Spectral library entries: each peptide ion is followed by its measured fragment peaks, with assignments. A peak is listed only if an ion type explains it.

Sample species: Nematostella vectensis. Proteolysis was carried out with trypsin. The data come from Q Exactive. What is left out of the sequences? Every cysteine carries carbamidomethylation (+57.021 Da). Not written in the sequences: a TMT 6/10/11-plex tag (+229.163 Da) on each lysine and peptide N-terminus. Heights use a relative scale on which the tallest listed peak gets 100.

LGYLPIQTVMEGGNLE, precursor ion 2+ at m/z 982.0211
- x=101.071 I=5 ann=Imm-Q
- x=104.053 I=6 ann=Imm-M
- x=148.060 I=3 ann=y1
- x=172.071 I=7 ann=int(GN)
- x=183.148 I=6 ann=int(LP-CO)
- x=200.138 I=8 ann=int(NL-CO)
- x=211.143 I=5 ann=int(LP)
- x=228.133 I=6 ann=int(NL)
- x=229.092 I=15 ann=int(GGN)
- x=230.169 I=11 ann=cleaved tag
- x=233.094 I=3 ann=int(ME-CO)
- x=261.089 I=9 ann=int(ME)
- x=261.143 I=9 ann=y2
- x=285.155 I=3 ann=int(GNL)
- x=315.258 I=3 ann=a1
- x=318.110 I=3 ann=int(MEG)
- x=339.201 I=16 ann=int(PIQ)
- x=342.176 I=8 ann=int(GGNL)
- x=343.253 I=7 ann=b1
- x=358.133 I=4 ann=int(EGGN)
- x=400.274 I=8 ann=b2
- x=440.249 I=4 ann=int(PIQT)
- x=471.218 I=3 ann=y5-H2O
- x=563.337 I=45 ann=b3
- x=648.425 I=12 ann=a4
- x=676.420 I=100 ann=b4
- x=773.472 I=21 ann=b5
- x=858.562 I=7 ann=a6
- x=886.556 I=40 ann=b6
- x=986.619 I=3 ann=a7
- x=1014.614 I=24 ann=b7
- x=1087.669 I=2 ann=a8
- x=1097.651 I=37 ann=b8-H2O
- x=1115.661 I=31 ann=b8
- x=1186.735 I=3 ann=a9
- x=1196.719 I=14 ann=b9-H2O
- x=1214.729 I=12 ann=b9
- x=1345.769 I=6 ann=b10
- x=1474.813 I=3 ann=b11
Reliability: 99%